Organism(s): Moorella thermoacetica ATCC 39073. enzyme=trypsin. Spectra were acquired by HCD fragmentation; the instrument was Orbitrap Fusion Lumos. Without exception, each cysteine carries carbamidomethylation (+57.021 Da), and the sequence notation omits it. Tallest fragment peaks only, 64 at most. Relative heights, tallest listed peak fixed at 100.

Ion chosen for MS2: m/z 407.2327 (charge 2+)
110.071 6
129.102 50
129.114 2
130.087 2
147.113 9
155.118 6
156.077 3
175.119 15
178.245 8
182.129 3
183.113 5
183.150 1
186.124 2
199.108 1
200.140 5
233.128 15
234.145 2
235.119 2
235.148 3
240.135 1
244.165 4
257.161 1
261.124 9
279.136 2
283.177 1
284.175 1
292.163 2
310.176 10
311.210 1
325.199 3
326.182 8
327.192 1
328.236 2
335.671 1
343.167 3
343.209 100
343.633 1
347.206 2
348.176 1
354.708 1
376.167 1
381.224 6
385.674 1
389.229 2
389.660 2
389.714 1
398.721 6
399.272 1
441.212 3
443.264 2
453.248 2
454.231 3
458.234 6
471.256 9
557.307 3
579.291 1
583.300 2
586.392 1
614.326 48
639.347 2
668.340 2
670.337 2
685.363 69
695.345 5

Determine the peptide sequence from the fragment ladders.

The precursor appears at m/z 407.2327 with charge 2+; its neutral mass is 812.451 Da.

For the y series, read from the C-terminus and start from water plus a proton (19.018):
y1 175.119: +156.101 = R
y3 343.209: +168.090 = perhaps A + P (order unknown)
y4 458.234: +115.025 = D
y5 557.307: +99.073 = V
y6 614.326: +57.019 = G
y7 685.363: +71.037 = A
End of the y ladder to MH+: 128.10 = K

Start at 1.007 (a proton) and follow the b series from the N-terminus:
b2 200.140: +199.133 = perhaps A + K (order unknown)
b3 257.161: +57.021 = G
b5 471.256: +214.095 = perhaps D + V (order unknown)
b7 639.347: +168.091 = perhaps A + P (order unknown)
Gap from the last b ion to MH+ - H2O: 156.10 = R

Combined: KAGVD[168.091]R. These steps give only the mass of each gap.

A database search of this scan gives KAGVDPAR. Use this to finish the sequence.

PA accounts for the 168.091 gap (calc. 168.090).
Whole peptide: calculated 812.450 Da, measured 812.451.

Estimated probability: 0.99
Ions assigned:
  129.11 imm. R
  175.12 y1
  182.13 b2-H2O
  183.11 b2-NH3
  200.14 b2
  240.14 b3-NH3
  257.16 b3
  325.20 y3-H2O
  326.18 y3-NH3
  343.21 y3
  398.72 precursor-NH3^2
  441.21 y4-NH3
  443.26 a5
  453.25 b5-H2O
  454.23 b5-NH3
  458.23 y4
  471.26 b5
  557.31 y5
  614.33 y6
  639.35 b7
  668.34 y7-NH3
  685.36 y7